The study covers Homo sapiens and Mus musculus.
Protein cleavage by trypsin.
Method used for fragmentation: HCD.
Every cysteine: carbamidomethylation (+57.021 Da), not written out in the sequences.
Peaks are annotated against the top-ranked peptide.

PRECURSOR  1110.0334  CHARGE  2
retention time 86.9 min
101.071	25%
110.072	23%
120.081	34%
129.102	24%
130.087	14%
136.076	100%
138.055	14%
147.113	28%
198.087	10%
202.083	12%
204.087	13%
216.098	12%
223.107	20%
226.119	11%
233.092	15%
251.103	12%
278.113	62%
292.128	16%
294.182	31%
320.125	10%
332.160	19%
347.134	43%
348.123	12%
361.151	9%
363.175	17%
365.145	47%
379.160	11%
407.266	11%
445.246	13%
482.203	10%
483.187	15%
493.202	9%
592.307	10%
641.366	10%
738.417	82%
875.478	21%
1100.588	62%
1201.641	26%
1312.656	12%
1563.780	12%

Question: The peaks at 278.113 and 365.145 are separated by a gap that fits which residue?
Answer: Difference 87.032, in line with serine (S) (residue mass 87.032).

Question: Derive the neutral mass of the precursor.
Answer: 2218.052 Da, the result of (m/z minus 1.00728) times 2.

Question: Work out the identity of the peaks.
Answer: 147.113 y1 +K, 294.182 y2 +F, 407.266 y3 +L, 641.366 y5 +SF, 738.417 y6 +P, 875.478 y7 +H, 1100.588 y9 +PQ, 1201.641 y10 +T, 278.113 b2 +YN, 365.145 b3 +S, 129.102 y1-H2O, 130.087 y1-NH3, 347.134 b3-H2O, 348.123 b3-NH3, 198.087 int QS-H2O, 202.083 int NS, 216.098 int QS, 223.107 int SY-CO, 226.119 int PQ, 233.092 int SY-H2O, 251.103 int SY, 292.128 int YQ, 332.160 int PSF, 361.151 int SYQ-H2O, 363.175 int PQH, 379.160 int SYQ, 445.246 int PSFL, 493.202 int NSYQ, 101.071 Q immonium, 110.072 H immonium, 120.081 F immonium, 136.076 Y immonium

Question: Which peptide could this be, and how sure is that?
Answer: YNSYQSFQTPQHPSFLFK (0.99)

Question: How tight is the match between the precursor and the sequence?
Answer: The calculated m/z is 1110.0315, so the error is +1.8 ppm.